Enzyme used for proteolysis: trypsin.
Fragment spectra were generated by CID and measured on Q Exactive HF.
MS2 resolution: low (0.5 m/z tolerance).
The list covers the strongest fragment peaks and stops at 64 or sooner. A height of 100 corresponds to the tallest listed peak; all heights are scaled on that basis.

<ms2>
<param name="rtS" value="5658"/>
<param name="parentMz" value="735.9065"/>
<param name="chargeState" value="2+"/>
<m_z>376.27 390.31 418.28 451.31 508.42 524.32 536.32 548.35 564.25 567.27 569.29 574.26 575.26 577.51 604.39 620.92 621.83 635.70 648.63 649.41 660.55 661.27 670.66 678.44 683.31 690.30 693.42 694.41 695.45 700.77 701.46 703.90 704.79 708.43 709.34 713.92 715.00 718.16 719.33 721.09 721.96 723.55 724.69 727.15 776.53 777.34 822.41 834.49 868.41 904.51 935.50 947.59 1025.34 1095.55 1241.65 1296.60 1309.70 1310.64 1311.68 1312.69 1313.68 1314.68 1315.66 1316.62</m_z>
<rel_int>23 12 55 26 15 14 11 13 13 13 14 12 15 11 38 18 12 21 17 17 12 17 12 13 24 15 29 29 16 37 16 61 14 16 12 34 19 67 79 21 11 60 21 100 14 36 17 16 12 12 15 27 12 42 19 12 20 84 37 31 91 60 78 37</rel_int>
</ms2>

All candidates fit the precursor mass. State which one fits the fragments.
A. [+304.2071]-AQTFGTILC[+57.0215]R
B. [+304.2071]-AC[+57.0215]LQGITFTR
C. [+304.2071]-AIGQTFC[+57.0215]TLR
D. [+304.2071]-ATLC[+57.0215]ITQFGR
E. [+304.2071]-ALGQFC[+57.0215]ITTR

The answer is B, [+304.2071]-AC[+57.0215]LQGITFTR.

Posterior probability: 0.99
Identified fragments: y4 524.32, y6 694.41, y7 822.41, y8 935.50, y9 1095.55, y9(2+) 548.35, b1 376.27, b2 536.32, b3 649.41, b4 777.34, b5 834.49, b6 947.59, b9 1296.60, prec-18(2+) 727.15, y6+i 695.45